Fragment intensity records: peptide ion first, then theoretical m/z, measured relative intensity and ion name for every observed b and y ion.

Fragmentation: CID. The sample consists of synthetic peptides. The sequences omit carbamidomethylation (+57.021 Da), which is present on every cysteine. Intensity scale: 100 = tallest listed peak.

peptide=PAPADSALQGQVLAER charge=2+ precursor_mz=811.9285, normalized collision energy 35
-----
304.162 (2) y2
337.187 (2) b4
375.199 (8) y3
452.214 (6) b5
488.283 (10) y4
587.351 (7) y5
610.283 (3) b7
715.410 (3) y6
723.367 (6) b8
727.884 (100) y14++
763.402 (6) y15++
772.431 (28) y7
851.426 (9) b9
900.490 (22) y8
1013.574 (17) y9
1036.506 (2) b11
1084.611 (6) y10
1135.574 (5) b12
1171.643 (20) y11
1248.658 (6) b13
1286.670 (6) y12
1319.695 (2) b14
1357.707 (2) y13
1448.738 (3) b15
1454.760 (5) y14
-----

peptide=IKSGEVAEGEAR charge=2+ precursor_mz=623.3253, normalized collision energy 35
-----
242.186 (10) b2
246.156 (12) y2
329.218 (3) b3
430.709 (1) y8++
432.220 (11) y4
515.282 (5) b5
561.263 (7) y5
566.783 (38) y11++
614.351 (26) b6
632.300 (19) y6
685.388 (4) b7
731.368 (19) y7
814.430 (7) b8
860.411 (5) y8
917.432 (20) y9
1000.495 (14) b10
1004.464 (100) y10
1071.532 (2) b11
-----

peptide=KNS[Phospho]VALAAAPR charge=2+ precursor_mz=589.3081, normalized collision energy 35
-----
175.119 (4) y1
243.145 (19) b2
272.172 (28) y2
290.628 (1) b5++
343.209 (44) y3
347.170 (25) b6++
382.689 (1) b7++
410.144 (9) b3
414.246 (34) y4
453.726 (3) b9++
468.239 (2) y9++
485.283 (52) y5
502.252 (1) b10++
509.212 (1) b4
525.261 (5) y10++
580.249 (100) b5
598.367 (40) y6
669.404 (93) y7
693.333 (12) b6
764.370 (13) b7
768.473 (54) y8
835.407 (23) b8
906.444 (18) b9
935.471 (19) y9
1003.497 (2) b10
1049.514 (19) y10
-----

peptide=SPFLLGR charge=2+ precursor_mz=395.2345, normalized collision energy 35
-----
175.119 (19) y1
185.092 (30) b2
229.658 (1) y4++
232.140 (42) y2
303.192 (75) y5++
332.160 (37) b3
345.224 (100) y3
351.719 (87) y6++
445.245 (28) b4
458.309 (70) y4
558.329 (19) b5
605.377 (89) y5
615.350 (5) b6
702.430 (1) y6
-----

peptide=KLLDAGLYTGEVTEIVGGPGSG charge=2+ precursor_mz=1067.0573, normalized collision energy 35
-----
317.146 (10) y4
355.270 (2) b3
374.167 (10) y5
431.188 (24) y6
470.297 (6) b4
530.257 (22) y7
541.334 (4) b5
598.356 (3) b6
643.341 (12) y8
681.369 (1) b13++
711.440 (23) b7
745.891 (3) b14++
772.384 (8) y9
802.432 (3) b15++
851.967 (2) b16++
873.431 (16) y10
874.503 (36) b8
880.477 (2) b17++
908.988 (5) b18++
957.515 (5) b19++
972.500 (11) y11
975.551 (24) b9
986.025 (5) b20++
1029.541 (24) b21++
1032.572 (6) b10
1101.542 (2) y12
1158.564 (14) y13
1161.615 (17) b11
1259.611 (19) y14
1260.683 (35) b12
1361.731 (14) b13
1422.675 (18) y15
1490.774 (21) b14
1535.759 (1) y16
1592.780 (6) y17
1603.858 (52) b15
1663.817 (4) y18
1702.926 (100) b16
1759.948 (27) b17
1778.844 (5) y19
1816.969 (34) b18
1891.928 (2) y20
-----

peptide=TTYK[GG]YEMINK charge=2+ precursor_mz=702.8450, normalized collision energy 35
-----
261.156 (16) y2
317.665 (1) y5++
366.166 (2) b3
374.240 (11) y3
386.187 (1) b5++
505.280 (22) y4
516.229 (2) b7++
520.266 (4) y7++
572.771 (7) b8++
601.797 (100) y8++
608.304 (25) b4
629.792 (1) b9++
634.323 (22) y5
652.321 (15) y9++
771.367 (10) b5
797.386 (48) y6
900.410 (11) b6
1031.450 (11) b7
1039.524 (16) y7
1144.534 (22) b8
1202.587 (12) y8
1258.577 (8) b9
-----